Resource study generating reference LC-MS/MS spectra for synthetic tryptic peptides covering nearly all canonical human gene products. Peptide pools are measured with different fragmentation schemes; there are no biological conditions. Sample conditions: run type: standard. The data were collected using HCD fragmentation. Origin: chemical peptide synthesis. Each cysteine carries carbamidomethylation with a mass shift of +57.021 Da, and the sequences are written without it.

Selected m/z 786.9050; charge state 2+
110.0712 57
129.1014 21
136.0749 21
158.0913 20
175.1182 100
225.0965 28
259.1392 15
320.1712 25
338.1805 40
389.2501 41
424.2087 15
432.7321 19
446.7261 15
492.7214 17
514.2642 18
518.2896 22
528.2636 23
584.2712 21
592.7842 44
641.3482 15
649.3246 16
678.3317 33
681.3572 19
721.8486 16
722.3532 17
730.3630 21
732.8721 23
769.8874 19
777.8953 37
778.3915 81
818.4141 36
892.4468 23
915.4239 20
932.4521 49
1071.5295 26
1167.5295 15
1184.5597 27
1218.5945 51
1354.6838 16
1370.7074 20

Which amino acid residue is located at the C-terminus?
R, that is, arginine.

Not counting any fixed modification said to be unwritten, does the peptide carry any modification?
Modifications to report: none.

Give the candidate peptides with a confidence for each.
{"ISHFRNHYELTR": "confident, 99%"}

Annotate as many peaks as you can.
mz,ion
175.12,y1
389.25,y3
518.29,y4
681.36,y5
818.41,y6
932.45,y7
730.36,y11++
338.18,b3
641.35,b5
892.45,b7
446.73,b7++
528.26,b8++
1184.56,b9
592.78,b9++
649.32,b10++
158.09,y1-NH3
259.14,y2-NH3
915.42,y7-NH3
1071.53,y8-NH3
1218.59,y9-NH3
1354.68,y10-H2O
678.33,y10-NH3++
721.85,y11-NH3++
320.17,b3-H2O
1167.53,b9-NH3
584.27,b9-NH3++
777.90,p-H2O++
778.39,p-NH3++
225.10,SH internal
110.07,imm. H
136.07,imm. Y
722.35,y11-NH3++ isotope